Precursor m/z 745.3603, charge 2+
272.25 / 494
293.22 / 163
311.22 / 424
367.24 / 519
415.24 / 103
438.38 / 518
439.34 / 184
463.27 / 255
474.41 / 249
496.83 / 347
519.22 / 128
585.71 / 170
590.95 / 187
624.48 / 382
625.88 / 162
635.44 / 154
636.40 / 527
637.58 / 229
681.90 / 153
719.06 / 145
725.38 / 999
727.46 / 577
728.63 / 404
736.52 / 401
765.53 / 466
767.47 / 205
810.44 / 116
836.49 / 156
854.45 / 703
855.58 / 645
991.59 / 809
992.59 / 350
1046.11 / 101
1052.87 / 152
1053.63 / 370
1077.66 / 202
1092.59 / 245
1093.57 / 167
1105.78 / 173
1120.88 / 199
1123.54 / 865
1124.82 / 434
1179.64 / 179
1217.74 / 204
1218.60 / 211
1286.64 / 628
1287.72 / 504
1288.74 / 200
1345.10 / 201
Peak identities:
ion	m/z
y3	367.24
y4	438.38
y5	624.48
y6	725.38
y7	854.45
y8	991.59
y9	1092.59
y10	1179.64
y11^2	625.88
b3	311.22
b6	636.40
b7	765.53
b10	1123.54
b11	1286.64
y7-18	836.49
b3-18	293.22
precursor-18^2	736.52
y4+i	439.34
b6+i	637.58
y8+i	992.59
y9+i	1093.57
b11+i	1287.72
Leading candidate: [Gln->pyro-Glu]-QKASTHETWAYGK [99%]
Formula: C67H96N18O21
Matched intensity: 59%
Backbone bonds with an ion: 10 of 12
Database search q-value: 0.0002
Taxon: Mus musculus
Residues whose order the peaks leave open: Q1-K2, G12-K13

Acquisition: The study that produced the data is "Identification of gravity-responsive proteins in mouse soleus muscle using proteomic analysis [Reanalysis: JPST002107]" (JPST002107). Organism of origin: Mus musculus. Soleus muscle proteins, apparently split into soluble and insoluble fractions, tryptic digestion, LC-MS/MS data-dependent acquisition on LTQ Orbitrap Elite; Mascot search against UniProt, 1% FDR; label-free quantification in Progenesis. The proteins had been digested by trypsin. Acquisition: CID on LTQ Orbitrap Elite. Fragment masses are of low resolution, good to about 0.5 m/z.